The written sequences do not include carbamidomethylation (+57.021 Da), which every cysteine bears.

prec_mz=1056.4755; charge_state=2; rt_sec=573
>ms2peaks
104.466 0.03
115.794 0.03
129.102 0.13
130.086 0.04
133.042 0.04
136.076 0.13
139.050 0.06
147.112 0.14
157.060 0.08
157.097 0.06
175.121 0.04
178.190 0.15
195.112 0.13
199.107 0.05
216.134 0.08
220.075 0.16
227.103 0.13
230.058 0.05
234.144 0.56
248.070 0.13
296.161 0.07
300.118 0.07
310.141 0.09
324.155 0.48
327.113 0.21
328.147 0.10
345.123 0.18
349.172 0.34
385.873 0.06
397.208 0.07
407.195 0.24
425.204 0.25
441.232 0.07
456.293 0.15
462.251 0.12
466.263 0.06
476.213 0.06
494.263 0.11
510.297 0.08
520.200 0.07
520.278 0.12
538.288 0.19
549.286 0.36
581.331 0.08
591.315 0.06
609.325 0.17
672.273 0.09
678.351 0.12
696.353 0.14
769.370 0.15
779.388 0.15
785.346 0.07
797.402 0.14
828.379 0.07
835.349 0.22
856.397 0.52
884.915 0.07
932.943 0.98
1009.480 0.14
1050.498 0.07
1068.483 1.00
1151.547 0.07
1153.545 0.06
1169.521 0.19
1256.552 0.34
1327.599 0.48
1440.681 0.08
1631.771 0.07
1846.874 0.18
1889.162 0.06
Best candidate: CSPPETLASTPDSGYSIDSK
Assignment confidence: very high
Calculated mass: 2110.9365 Da
Mass error: -0.0 ppm
Intensity explained: 70%
Bond coverage: 13 of 19
Residues the ladder does not order: C1-S2, P4-T6, A8-S9, P11-D12, G14-Y15
Assignments:
129.102	y1-H2O
130.086	y1-NH3
133.042	a1
136.076	Y immonium
147.112	y1
195.112	int PP
199.107	int TP
216.134	y2-H2O
220.075	a2
227.103	int PE
230.058	b2-H2O
234.144	y2
248.070	b2
300.118	int PDS
310.141	int PET-H2O
324.155	int PPE
327.113	b3-H2O
328.147	int PET
345.123	b3
349.172	y3
425.204	int PPET
441.232	int PETL
462.251	y4
520.200	int PDSGY
538.288	int PPETL
549.286	y5
609.325	int PPETLA
672.273	b6
769.370	y7
785.346	b7
932.943	y18²⁺
1068.483	y10
1169.521	y11
1256.552	b12
1327.599	y13
1440.681	y14
1846.874	y18-H2O

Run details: Proteolysis: trypsin. MS used: Orbitrap Fusion Lumos.